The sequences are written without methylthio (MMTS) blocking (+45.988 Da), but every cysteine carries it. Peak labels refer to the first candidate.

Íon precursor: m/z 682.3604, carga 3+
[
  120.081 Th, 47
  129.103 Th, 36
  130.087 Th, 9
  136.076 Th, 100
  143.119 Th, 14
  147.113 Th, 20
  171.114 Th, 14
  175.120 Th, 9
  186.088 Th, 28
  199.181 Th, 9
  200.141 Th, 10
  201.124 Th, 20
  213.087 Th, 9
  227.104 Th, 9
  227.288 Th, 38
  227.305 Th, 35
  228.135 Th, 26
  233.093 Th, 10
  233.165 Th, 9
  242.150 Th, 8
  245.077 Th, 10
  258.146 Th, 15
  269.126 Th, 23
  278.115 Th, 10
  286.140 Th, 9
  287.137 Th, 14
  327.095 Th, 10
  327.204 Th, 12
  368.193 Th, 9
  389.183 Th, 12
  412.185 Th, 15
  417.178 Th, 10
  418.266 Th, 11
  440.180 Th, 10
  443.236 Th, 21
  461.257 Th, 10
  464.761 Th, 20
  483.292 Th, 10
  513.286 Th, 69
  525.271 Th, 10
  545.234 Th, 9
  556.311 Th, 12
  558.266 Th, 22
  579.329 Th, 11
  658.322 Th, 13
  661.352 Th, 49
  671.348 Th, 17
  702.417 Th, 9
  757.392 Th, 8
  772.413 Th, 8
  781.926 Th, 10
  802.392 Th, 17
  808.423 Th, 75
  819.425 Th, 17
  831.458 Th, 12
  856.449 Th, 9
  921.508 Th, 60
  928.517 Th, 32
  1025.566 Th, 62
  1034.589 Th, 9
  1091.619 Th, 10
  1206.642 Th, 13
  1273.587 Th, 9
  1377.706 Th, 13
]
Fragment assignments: {"513.29": "y9++", "1025.57": "y9", "120.08": "imm F", "928.52": "y8", "228.14": "b2", "464.76": "y8++", "327.20": "b3", "831.46": "y7", "200.14": "a2", "483.29": "b5", "175.12": "y1", "702.42": "y6"}
Putative IDs:
1. VQVGVFSATMPPEALEITR (90%)
Monoisotopic mass: 2044.0663 Da
Precursor error: -3.4 ppm

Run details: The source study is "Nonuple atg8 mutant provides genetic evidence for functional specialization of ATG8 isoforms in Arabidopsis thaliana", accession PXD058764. The analysed material came from Arabidopsis thaliana. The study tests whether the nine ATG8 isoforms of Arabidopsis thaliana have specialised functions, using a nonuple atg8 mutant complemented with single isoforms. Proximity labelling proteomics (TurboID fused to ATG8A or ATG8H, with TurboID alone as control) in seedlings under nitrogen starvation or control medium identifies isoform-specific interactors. The proteins had been digested by trypsin. Fragment spectra were generated by HCD and measured on Orbitrap Exploris 480.